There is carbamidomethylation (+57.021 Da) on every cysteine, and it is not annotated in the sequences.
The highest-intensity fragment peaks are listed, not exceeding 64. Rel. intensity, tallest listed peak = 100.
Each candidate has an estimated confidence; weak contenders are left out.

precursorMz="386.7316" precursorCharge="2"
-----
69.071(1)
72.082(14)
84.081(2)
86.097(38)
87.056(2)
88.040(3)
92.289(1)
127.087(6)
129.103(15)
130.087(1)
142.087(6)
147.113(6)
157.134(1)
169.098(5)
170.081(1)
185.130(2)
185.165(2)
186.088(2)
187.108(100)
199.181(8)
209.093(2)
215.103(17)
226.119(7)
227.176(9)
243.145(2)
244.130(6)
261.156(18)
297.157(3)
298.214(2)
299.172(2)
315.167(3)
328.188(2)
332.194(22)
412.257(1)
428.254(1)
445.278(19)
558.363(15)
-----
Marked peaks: 72.082 (Imm-V), 84.081 (Imm-K-NH3), 86.097 (Imm-L/I), 87.056 (Imm-N), 88.040 (a1), 129.103 (y1-H2O), 130.087 (y1-NH3), 147.113 (y1), 157.134 (internal-LA-CO), 185.130 (internal-LA), 186.088 (internal-AN), 187.108 (a2), 199.181 (internal-IL-CO), 215.103 (b2), 227.176 (internal-IL), 243.145 (y2-H2O), 244.130 (y2-NH3), 261.156 (y2), 298.214 (internal-ILA), 299.172 (internal-LAN), 315.167 (y3-NH3), 328.188 (b3), 332.194 (y3), 412.257 (internal-ILAN), 428.254 (y4-NH3), 445.278 (y4), 558.363 (y5)
Leading candidate: DVILANK [0.99]
PTMs: none | Calculated monoisotopic mass: 771.4491 Da | Mass error: -0.5 ppm | Source protein: 60S acidic ribosomal protein P0 (FUG_LOCUS477282, A0A4U9EUQ8) | Position in protein: 97-103 | Measured neutral mass: 771.449 Da | Order taken from the database: D1-V2

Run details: This sample is of Fusarium graminearum origin. The sample: extract: stress granule-enriched fraction. Peptides were generated by digestion with trypsin. The data come from Q Exactive.